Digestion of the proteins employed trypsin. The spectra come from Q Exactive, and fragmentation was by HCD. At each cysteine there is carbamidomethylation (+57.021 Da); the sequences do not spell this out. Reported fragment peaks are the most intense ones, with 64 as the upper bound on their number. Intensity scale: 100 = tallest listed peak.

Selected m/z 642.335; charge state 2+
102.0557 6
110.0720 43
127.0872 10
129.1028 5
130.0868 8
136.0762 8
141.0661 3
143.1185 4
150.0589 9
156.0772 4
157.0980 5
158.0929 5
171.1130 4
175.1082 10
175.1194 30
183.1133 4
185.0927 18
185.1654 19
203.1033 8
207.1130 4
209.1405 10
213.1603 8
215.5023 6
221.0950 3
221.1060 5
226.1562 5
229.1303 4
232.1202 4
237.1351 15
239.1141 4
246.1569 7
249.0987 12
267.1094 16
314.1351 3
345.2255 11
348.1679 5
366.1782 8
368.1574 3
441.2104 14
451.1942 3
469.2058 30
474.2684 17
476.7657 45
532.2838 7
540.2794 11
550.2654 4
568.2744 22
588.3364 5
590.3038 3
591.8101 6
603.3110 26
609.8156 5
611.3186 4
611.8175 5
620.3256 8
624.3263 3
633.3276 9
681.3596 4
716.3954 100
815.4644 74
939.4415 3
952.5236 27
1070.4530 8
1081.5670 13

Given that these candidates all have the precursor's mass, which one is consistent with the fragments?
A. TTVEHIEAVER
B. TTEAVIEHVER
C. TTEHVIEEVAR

C

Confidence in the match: 99%
Peak labels:
immonium E	102.0557
immonium H	110.0720
internal-VA-CO	143.1185
y1-NH3	158.0929
internal-VA	171.1130
a2	175.1082
y1	175.1194
b2-H2O	185.0927
internal-VI-CO	185.1654
b2	203.1033
internal-HV-CO	209.1405
internal-VI	213.1603
y2-NH3	229.1303
internal-HV	237.1351
internal-EH-CO	239.1141
y2	246.1569
internal-EH-H2O	249.0987
internal-EH	267.1094
b3-H2O	314.1351
y3	345.2255
internal-EHV-H2O	348.1679
internal-EHV	366.1782
internal-TEH	368.1574
a4	441.2104
b4-H2O	451.1942
b4	469.2058
y4	474.2684
y8^2	476.7657
y9-H2O^2	532.2838
a5	540.2794
b5-H2O	550.2654
b5	568.2744
y10^2	591.8101
y5	603.3110
parent-H2O^2	633.3276
b6	681.3596
y6	716.3954
y7	815.4644
b8	939.4415
y8	952.5236
y9	1081.5670